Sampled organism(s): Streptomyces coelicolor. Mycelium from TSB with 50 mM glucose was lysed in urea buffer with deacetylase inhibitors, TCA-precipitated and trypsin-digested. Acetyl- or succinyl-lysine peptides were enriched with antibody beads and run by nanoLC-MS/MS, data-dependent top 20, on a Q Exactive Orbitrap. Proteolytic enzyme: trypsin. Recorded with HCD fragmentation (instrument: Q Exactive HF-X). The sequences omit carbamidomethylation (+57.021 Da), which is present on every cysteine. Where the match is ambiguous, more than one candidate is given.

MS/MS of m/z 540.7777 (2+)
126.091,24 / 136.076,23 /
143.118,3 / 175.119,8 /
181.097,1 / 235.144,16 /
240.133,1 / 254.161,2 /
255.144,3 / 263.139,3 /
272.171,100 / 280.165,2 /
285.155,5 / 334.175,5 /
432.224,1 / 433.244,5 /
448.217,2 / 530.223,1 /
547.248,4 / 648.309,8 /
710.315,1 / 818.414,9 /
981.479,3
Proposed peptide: VYK(+42.01)NFDPR
Confidence: 0.99
Chemical formula: C50H73N13O14 | Error: +0.8 ppm | Share of listed intensity explained: 97% | From protein: Citrate synthase (citA, Q9R339) | Neutral mass: 1079.541 Da | Residues whose order the peaks leave open: N4-D6
Fragment assignments:
126.09	imm K(ac)-NH3
136.08	imm Y
143.12	imm K(ac)
175.12	y1
235.14	a2
254.16	y2-H2O
255.14	y2-NH3
263.14	b2
272.17	y2
285.16	internal-K(+42.01)N
334.18	internal-YK(+42.01)
432.22	internal-K(+42.01)NF
433.24	b3
448.22	internal-YK(+42.01)N
547.25	internal-K(+42.01)NFD
648.31	y5
818.41	y6
981.48	y7